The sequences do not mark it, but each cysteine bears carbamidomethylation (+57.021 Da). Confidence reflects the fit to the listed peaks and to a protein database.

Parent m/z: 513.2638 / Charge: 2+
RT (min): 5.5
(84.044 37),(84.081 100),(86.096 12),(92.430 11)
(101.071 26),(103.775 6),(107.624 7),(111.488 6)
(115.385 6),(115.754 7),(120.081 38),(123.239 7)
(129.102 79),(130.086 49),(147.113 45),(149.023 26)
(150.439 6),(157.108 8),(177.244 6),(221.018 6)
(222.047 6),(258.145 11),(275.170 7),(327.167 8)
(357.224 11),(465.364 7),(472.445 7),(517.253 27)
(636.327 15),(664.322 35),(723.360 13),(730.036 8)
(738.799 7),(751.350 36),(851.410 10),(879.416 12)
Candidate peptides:
1. RSICFSQK | secure, 99%
Modifications: only the fixed ones; Formula: C43H72N14O13S; Precursor mass error: +0.6 ppm; Intensity explained: 80%; Stretches of unproven order: R1-I3
Peak annotations:
84.04 → Imm-Q-NH3
84.08 → Imm-K-NH3
86.10 → Imm-L/I
101.07 → Imm-Q
120.08 → Imm-F
129.10 → y1-H2O
130.09 → y1-NH3
147.11 → y1
258.15 → y2-NH3
275.17 → y2
357.22 → b3
517.25 → b4
636.33 → a5
664.32 → b5
723.36 → a6
751.35 → b6
851.41 → y7-H2O
879.42 → b7

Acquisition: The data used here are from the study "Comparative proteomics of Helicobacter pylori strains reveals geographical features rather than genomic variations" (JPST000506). Recorded for this sample: organism: Helicobacter pylori. Enzyme used for proteolysis: trypsin.